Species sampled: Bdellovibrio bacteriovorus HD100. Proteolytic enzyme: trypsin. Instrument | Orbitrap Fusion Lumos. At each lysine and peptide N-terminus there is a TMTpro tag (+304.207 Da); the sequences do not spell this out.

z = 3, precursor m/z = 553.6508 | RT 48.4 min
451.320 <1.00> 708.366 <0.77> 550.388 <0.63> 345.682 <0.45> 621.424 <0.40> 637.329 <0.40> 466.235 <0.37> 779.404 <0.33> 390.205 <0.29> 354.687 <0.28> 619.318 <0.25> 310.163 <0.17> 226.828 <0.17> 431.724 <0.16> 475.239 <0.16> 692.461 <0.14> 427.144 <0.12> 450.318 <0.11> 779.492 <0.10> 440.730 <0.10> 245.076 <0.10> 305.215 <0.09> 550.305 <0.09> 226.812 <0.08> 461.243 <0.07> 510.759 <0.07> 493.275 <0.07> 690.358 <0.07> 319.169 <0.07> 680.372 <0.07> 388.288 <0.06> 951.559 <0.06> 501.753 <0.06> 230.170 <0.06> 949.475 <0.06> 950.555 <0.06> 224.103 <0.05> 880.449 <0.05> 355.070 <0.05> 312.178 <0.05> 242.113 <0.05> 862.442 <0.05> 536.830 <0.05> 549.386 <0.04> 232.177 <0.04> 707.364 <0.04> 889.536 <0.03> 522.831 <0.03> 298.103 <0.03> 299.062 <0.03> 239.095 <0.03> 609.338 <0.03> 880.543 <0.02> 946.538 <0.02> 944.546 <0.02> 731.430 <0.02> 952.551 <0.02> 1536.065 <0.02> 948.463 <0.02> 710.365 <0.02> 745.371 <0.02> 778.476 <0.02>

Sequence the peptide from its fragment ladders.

Charge 3+ and m/z 553.6508 put the neutral mass of the precursor at 1657.931 Da.

y ions read from the C-terminal end; the starting point is water plus a proton (19.018):
y1 451.320: +432.302 = K(+304.21)
y2 550.388: +99.068 = V
y3 621.424: +71.036 = A
y4 692.461: +71.037 = A
y5 779.492: +87.031 = S
y6 880.543: +101.051 = T
Step from the last y ion to MH+: 778.39 = a stretch of undetermined residues

Starting from a proton (1.007), the b series reads from the N-terminus:
b2 493.275: +492.268 = perhaps G + M, or S + T, after taking off the terminal +304.21 (order unknown)
b4 637.329: +144.054 = perhaps G + S (order unknown)
b5 708.366: +71.037 = A
b6 779.404: +71.038 = A
b7 880.449: +101.045 = T

From these steps alone: <492.268><144.054>AATSAAVK.

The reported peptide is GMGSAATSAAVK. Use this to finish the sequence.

[TMTpro]-GM accounts for the 492.268 gap (calc. 492.269).
GS accounts for the 144.054 gap (calc. 144.053).
Peptide mass: 1657.932 Da (calculated).

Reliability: 99%
What each peak is:
305.215: whole tag
451.320: y1+
493.275: b2+
550.388: y2+
609.338: a4+
619.318: b4-H2O+
621.424: y3+
637.329: b4+
680.372: a5+
690.358: b5-H2O+
692.461: y4+
708.366: b5+
779.404: b6+
779.492: y5+
862.442: b7-H2O+
880.449: b7+
880.543: y6+
949.475: b8-H2O+